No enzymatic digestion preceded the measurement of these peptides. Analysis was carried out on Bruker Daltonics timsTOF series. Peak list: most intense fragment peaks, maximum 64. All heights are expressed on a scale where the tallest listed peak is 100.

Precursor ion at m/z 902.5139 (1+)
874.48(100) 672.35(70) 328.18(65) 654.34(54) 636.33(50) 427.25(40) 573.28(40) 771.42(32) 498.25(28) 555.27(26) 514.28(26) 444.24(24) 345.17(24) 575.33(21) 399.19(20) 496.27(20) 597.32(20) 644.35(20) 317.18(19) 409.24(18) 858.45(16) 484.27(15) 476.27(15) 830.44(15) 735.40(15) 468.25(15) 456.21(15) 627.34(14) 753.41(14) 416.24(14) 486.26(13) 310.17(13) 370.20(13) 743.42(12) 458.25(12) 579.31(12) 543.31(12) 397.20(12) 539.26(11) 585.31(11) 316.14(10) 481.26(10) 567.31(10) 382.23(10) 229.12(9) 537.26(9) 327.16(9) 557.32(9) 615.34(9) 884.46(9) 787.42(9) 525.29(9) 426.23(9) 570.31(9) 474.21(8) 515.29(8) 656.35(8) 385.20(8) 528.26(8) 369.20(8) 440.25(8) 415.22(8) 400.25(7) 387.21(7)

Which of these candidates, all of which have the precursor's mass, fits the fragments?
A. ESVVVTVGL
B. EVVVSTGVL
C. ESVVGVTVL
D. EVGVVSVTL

B
Matching the b and y ions to the spectrum gives 5 for A, 9 for B, 4 for C and 4 for D.

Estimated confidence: probable, 95%
Peak assignments: y5 = 476.27 | y6 = 575.33 | b2 = 229.12 | b3 = 328.18 | b4 = 427.25 | b5 = 514.28 | b6 = 615.34 | b7 = 672.35 | b8 = 771.42 | y5-H2O = 458.25 | y6-H2O = 557.32 | b4-H2O = 409.24 | b5-H2O = 496.27 | b6-H2O = 597.32 | b7-H2O = 654.34 | b8-H2O = 753.41 | a7 = 644.35 | a8 = 743.42 | internal VSTG = 345.17